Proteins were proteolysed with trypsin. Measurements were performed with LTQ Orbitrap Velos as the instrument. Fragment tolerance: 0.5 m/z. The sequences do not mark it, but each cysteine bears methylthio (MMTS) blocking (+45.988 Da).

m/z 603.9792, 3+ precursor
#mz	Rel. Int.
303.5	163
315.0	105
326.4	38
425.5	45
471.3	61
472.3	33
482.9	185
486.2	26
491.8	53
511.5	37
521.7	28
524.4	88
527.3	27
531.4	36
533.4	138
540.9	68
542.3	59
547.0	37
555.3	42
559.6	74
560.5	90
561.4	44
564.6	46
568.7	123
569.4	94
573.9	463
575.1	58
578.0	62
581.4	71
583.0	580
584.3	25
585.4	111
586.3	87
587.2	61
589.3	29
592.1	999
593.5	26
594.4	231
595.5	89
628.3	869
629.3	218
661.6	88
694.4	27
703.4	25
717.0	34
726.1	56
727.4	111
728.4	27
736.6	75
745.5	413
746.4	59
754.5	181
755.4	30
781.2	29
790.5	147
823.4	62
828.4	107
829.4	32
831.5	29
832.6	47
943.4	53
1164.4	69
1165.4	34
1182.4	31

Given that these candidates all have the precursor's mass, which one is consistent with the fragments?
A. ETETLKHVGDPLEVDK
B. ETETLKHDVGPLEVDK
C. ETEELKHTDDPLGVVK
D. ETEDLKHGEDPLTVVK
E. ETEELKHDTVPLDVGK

The answer is E.

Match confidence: very high
Fragment annotation:
| m/z | ion |
|---|---|
| 531.4 | y5 |
| 628.3 | y6 |
| 315.0 | y6++ |
| 727.4 | y7 |
| 828.4 | y8 |
| 943.4 | y9 |
| 540.9 | y10++ |
| 661.6 | y12++ |
| 726.1 | y13++ |
| 790.5 | y14++ |
| 491.8 | b8++ |
| 542.3 | b9++ |
| 1182.4 | b10 |
| 592.1 | b10++ |
| 754.5 | b13++ |
| 482.9 | b8-H2O++ |
| 533.4 | b9-H2O++ |
| 583.0 | b10-H2O++ |
| 745.5 | b13-H2O++ |
| 629.3 | y6 M+1 |
| 728.4 | y7 M+1 |
| 829.4 | y8 M+1 |